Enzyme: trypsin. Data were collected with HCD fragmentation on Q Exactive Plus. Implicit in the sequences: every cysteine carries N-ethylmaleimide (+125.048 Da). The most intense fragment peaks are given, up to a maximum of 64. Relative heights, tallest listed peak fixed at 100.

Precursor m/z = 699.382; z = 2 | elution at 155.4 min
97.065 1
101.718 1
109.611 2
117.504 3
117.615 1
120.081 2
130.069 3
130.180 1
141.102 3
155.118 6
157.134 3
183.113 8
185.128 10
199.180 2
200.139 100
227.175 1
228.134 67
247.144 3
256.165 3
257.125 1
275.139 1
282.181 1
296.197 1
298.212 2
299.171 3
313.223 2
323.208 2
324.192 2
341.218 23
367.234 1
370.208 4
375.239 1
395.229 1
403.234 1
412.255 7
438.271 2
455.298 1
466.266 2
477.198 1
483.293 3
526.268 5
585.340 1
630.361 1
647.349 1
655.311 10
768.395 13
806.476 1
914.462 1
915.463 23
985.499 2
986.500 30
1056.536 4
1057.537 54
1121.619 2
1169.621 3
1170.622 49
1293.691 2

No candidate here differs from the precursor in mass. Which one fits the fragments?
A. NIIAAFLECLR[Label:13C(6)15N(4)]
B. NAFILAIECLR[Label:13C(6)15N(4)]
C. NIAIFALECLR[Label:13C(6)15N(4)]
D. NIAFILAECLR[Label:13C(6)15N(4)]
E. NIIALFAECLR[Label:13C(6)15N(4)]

A
b and y ions matched: 14 for A, 6 for B, 11 for C, 7 for D and 10 for E.

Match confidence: secure
Assigned peaks: 185.128: y1 | 298.212: y2 | 526.268: y3 | 655.311: y4 | 768.395: y5 | 915.463: y6 | 986.500: y7 | 1057.537: y8 | 1170.622: y9 | 228.134: b2 | 341.218: b3 | 412.255: b4 | 483.293: b5 | 630.361: b6 | 323.208: b3-H2O | 324.192: b3-NH3 | 395.229: b4-NH3 | 466.266: b5-NH3 | 200.139: a2 | 313.223: a3 | 455.298: a5 | 199.180: internal-II-CO | 227.175: internal-II | 256.165: internal-IAA | 403.234: internal-IAAF | 120.081: immonium F